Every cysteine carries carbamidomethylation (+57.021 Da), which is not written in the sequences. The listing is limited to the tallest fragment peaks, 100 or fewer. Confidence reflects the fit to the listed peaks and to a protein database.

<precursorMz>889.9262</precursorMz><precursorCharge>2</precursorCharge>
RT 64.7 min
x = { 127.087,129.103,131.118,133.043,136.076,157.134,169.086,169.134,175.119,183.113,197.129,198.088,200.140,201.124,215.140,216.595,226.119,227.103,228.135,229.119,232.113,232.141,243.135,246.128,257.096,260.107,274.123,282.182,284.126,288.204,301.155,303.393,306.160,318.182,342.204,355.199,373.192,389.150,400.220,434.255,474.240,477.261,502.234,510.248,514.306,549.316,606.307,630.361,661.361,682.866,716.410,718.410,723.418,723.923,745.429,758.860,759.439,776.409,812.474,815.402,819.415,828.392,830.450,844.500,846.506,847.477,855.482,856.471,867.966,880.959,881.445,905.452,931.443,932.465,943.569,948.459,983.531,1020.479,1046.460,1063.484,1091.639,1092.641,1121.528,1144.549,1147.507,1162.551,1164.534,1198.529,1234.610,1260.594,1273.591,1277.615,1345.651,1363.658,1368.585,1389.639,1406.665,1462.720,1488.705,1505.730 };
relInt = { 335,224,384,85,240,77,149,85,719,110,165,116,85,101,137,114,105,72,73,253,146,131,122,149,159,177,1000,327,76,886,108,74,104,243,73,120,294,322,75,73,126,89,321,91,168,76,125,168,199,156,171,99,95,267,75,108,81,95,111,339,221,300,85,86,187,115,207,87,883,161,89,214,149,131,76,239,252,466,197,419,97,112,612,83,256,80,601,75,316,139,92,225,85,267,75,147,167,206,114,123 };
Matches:
  LCVELTDENVEK[Carbamyl]MR: 90%
Molecular formula: C72H123N21O27S2 | Error: +2.2 ppm | Intensity explained: 32% | Cleavages seen: 11 of 13 | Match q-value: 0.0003 | Source protein: Valine--tRNA ligase (valS, Q6LZP0) | Protein's organism: Methanococcus maripaludis | Measured neutral mass: 1777.838 Da | Residues the ladder does not order: L1-C2, N9-V10
Labelled peaks:
133.043: immonium C(cam)
175.119: y1
246.128: a2
274.123: b2
306.160: y2
342.204: int VEL
373.192: b3
389.150: int CVE
400.220: int VEK[Carbamyl]
474.240: a4
477.261: y3
502.234: b4
606.307: y4
819.415: y6
948.459: y7
1046.460: y8-NH3
1063.484: y8
1147.507: y9-NH3
1164.534: y9
1260.594: y10-NH3
1277.615: y10
1389.639: y11-NH3
1406.665: y11
1488.705: y12-NH3
1505.730: y12

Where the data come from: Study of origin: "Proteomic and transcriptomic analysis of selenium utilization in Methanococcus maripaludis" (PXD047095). The sample comes from Methanococcus maripaludis. Cell pellets lysed in urea/thiourea, reduced with DTT, alkylated with iodoacetamide, trypsin digested, ZipTip C18 desalted; nanoLC on Acclaim PepMap C18 with label-free DDA on a Q Exactive HF via NanoMate. Sample conditions: strain: JJ (DSM 2067); genome: CP026606; material: cells; medium: McSe medium. Cleavage enzyme: trypsin. Tandem mass spectra were obtained by HCD.